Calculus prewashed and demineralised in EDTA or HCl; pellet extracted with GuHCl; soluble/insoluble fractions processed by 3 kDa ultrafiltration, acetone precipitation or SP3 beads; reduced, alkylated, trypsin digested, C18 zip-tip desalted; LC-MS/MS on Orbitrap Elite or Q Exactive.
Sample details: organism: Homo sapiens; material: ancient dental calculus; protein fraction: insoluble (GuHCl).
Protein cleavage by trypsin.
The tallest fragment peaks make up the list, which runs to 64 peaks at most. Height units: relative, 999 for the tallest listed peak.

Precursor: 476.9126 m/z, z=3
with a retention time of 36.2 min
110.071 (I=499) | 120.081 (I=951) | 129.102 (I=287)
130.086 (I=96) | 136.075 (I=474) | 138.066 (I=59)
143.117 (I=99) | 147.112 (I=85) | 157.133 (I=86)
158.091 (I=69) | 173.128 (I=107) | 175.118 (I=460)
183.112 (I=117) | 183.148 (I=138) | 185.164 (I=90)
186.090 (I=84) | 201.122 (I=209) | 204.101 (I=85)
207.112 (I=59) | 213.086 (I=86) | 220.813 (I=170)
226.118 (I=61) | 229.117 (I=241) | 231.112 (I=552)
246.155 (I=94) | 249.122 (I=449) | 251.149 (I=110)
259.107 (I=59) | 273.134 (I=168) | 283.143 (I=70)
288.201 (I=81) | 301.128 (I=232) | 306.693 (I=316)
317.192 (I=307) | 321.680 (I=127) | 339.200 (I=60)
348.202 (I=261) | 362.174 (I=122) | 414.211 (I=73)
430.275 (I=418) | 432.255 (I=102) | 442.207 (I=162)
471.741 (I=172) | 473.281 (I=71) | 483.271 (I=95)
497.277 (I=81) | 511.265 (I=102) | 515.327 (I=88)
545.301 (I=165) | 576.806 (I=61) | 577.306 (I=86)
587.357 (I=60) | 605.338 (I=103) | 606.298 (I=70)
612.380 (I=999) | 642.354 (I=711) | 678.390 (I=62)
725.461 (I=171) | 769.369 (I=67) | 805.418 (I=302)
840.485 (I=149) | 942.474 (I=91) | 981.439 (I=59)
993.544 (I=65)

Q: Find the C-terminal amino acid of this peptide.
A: R = arginine.

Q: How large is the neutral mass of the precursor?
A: The expression (m/z − 1.00728) × 3 evaluates to 1427.716 Da.

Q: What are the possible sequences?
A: EFPLHYPDLAAR
ID confidence: very high

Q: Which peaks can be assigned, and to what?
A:
110.071 → H immonium
120.081 → F immonium
136.075 → Y immonium
158.091 → y1-NH3
175.118 → y1
201.122 → int DL-CO
213.086 → int PD
229.117 → int DL
246.155 → y2
249.122 → a2
251.149 → int LH
259.107 → b2-H2O
273.134 → int HY-CO
301.128 → int HY
317.192 → y3
321.680 → y6^2+
348.202 → int PLH
414.211 → int LHY
430.275 → y4
471.741 → y8^2+
511.265 → int PLHY
545.301 → y5
576.806 → y10^2+
577.306 → y10^2+ isotope
606.298 → b5-H2O
642.354 → y6
769.369 → b6-H2O
805.418 → y7
942.474 → y8
981.439 → b8-H2O

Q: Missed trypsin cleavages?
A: Missed sites: 0.

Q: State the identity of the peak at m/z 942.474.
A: The peak at m/z 942.474 comes from y8, that is, the last 8 residues (HYPDLAAR), charge 1+.

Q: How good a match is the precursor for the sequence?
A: The computed m/z is 476.9139; the error is therefore -2.6 ppm.